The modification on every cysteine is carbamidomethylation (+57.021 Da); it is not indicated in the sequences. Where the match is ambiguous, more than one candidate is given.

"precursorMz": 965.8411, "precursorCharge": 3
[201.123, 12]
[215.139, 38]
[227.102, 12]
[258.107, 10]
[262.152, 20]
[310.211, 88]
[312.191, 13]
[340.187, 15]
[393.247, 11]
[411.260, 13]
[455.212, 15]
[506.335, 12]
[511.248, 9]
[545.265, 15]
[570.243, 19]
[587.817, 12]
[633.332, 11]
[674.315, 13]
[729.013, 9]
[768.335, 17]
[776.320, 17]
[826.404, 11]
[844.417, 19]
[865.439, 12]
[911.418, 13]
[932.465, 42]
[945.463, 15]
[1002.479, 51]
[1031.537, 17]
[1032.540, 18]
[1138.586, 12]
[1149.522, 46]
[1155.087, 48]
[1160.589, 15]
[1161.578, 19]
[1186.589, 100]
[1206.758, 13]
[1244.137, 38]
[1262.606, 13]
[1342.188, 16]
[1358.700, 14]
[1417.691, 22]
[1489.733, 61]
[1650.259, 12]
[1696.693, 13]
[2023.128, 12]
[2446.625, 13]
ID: TLPVLPELDDLTVGGLIM[Oxidation]GTGIESSSHK
How sure: 90%
Elemental formula: C126H211N31O44S
Cleavages seen: 12 of 27
Organism: Homo sapiens
Observed mass: 2894.501 Da
Stretches of unproven order: T1-L2, P6-V13, G14-L16, G21-I22, S24-K28
Peak identities: 201.12 int TV; 215.14 b2; 227.10 int PE; 310.21 int LPV; 312.19 b3; 340.19 int LPE; 393.25 b4-H2O; 411.26 b4; 455.21 int PELD; 506.34 b5-H2O; 545.27 y5; 570.24 int PELDD; 674.32 y6; 826.40 y8-H2O; 844.42 y8; 945.46 y9; 1002.48 y10; 1149.52 y11; 1186.59 y23++; 1262.61 y12; 1489.73 y15

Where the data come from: The sample is from Homo sapiens. Recorded for this sample: material: cultured cells; medium: RPMI 1640 with 10% fetal calf serum. Frag. method: HCD.